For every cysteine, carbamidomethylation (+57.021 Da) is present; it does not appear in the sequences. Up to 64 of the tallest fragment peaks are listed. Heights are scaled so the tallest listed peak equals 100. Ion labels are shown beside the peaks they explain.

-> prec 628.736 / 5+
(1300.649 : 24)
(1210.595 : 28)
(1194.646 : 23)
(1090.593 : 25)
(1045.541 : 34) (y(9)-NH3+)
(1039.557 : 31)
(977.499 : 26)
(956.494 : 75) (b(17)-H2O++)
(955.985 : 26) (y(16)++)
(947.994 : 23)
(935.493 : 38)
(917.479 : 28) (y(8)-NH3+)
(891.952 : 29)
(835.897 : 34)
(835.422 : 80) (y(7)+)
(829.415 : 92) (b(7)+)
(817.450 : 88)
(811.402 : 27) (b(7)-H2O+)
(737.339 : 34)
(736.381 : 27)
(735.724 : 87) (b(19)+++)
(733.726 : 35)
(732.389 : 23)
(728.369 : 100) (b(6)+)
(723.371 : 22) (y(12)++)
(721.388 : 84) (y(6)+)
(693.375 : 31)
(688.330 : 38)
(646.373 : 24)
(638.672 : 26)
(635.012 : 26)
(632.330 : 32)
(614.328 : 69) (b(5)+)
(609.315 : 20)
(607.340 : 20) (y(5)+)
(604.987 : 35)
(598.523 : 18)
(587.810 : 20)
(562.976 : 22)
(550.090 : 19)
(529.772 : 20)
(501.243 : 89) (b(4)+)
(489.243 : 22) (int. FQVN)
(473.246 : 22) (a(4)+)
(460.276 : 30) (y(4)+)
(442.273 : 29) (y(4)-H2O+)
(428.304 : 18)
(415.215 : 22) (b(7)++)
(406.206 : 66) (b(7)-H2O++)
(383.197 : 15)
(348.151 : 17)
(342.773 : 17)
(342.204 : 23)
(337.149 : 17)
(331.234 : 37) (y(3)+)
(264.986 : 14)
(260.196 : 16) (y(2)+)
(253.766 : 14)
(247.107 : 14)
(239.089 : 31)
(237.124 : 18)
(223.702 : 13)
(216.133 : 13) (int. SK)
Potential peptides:
- SRQELNTIASKPPRDHVFQVNNFEALK picked at isotope +1 [very likely]
Mods: none; Matched intensity: 51%; Measured neutral mass: 3138.644 Da (M+1 peak); Order not shown by the fragments: S1-E4, I8-K11, P12-D15, H16-Q19, L26-K27

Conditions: Sample organism: Homo sapiens. Recorded for this sample: material: extracellular vesicles from monocyte-derived macrophages. The proteins were cleaved with trypsin. Peptide fragmentation: HCD.